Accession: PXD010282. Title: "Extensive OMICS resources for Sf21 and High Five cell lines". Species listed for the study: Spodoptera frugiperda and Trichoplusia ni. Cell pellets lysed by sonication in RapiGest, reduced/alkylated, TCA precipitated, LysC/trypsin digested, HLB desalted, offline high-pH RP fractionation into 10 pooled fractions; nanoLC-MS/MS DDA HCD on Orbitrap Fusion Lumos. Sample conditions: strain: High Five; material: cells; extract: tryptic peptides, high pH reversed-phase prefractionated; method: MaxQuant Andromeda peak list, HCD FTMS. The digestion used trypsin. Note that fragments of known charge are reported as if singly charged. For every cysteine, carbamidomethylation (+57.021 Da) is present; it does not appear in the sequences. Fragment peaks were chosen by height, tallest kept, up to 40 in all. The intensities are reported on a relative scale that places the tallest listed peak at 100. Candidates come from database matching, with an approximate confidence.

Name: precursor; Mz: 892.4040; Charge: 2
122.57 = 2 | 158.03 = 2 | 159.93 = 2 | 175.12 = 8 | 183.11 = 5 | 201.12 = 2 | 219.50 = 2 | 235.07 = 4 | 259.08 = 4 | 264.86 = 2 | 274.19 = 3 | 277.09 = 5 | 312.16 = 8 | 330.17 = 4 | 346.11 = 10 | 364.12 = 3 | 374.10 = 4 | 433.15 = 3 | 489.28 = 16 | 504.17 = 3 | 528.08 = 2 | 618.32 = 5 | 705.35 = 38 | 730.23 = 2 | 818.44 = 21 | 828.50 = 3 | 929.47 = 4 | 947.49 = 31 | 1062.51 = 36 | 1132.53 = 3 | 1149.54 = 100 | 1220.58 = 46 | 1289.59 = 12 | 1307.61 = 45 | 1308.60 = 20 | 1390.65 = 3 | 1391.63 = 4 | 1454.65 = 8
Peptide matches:
* LSEM[+15.9949]SASDELSESQVR (99%)
Modifications: oxidation on M4
Chemical formula: C70H118N20O32S
Explained intensity: 89%
Bond coverage: 13 of 15
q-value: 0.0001
Neutral mass: 1782.793 Da
Order not fixed by the main ion series: L1-S2, S13-Q14
Peak annotations: y1 175.12 | b2-H2O 183.11 | b2 201.12 | M[+15.9949]S internal 235.07 | EM[+15.9949]-H2O internal 259.08 | y2 274.19 | EM[+15.9949] internal 277.09 | b3-H2O 312.16 | b3 330.17 | SEM[+15.9949]-H2O internal 346.11 | SEM[+15.9949] internal 364.12 | y4 489.28 | y5 618.32 | y6 705.35 | y7 818.44 | y8-H2O 929.47 | y8 947.49 | y9 1062.51 | y10-NH3 1132.53 | y10 1149.54 | y11 1220.58 | y12-H2O 1289.59 | y12 1307.61 | y13-CH4SO 1390.65 | y13 1454.65